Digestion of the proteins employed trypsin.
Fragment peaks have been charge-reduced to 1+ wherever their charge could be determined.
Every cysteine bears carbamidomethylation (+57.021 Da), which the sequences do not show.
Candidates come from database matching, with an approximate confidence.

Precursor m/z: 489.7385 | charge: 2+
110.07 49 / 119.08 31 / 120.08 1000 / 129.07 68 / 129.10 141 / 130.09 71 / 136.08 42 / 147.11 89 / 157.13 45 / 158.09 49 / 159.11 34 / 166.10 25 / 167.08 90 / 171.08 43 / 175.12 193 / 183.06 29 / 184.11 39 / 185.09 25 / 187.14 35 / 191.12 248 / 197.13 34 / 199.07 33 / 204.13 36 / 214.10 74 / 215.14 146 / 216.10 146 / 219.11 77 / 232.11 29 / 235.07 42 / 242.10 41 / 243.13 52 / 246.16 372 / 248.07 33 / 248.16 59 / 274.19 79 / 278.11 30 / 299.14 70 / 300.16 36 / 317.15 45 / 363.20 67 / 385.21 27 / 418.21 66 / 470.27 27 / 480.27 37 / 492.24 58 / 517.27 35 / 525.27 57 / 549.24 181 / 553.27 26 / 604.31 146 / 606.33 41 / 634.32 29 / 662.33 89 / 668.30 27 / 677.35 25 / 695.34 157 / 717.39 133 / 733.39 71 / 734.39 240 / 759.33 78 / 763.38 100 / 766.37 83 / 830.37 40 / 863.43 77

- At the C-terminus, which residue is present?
  Arginine [R].

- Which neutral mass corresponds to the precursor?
  In daltons, 977.462, from (m/z − 1.00728) × 2.

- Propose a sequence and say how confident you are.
  * TNTLMGDAR (0.99)

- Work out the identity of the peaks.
  y1-NH3 = 158.09, y1 = 175.12, b2-NH3 = 199.07, b2 = 216.10, y2 = 246.16, b3-H2O = 299.14, b3 = 317.15, y4 = 418.21, y5 = 549.24, y6 = 662.33, y7 = 763.38

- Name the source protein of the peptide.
  Gamma-tubulin complex component (LOC118263664, A0A9R0F6L6, Spodoptera frugiperda), residues 348 to 356 (not unique: other genes encoding it, 1).

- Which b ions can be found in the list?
  b2 and b3.

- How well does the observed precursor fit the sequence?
  Computed m/z 489.7373, giving +2.5 ppm error.